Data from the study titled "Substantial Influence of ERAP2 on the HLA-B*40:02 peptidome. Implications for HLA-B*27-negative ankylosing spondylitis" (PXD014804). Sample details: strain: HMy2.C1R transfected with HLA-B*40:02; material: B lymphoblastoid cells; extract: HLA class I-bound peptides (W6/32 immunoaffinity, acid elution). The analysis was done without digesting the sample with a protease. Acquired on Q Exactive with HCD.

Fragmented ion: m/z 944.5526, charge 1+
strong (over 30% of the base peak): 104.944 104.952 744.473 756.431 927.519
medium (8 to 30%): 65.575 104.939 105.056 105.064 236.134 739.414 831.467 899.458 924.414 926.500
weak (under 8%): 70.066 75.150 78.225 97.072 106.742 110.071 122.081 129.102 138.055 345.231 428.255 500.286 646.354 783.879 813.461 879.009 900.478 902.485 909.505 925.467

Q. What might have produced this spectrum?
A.
1. AEKVATRGL 0.98

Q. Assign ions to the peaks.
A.
ion	m/z
y3	345.231
b4	428.255
y5-NH3	500.286
b7-NH3	739.414
y7	744.473
b7	756.431
b8	813.461
precursor-NH3	927.519

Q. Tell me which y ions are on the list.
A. y3 and y7.

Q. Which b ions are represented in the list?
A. b4, b7 and b8.

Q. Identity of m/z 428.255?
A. The peak at m/z 428.255 is b4: the first 4 residues (AEKV), charge 1+.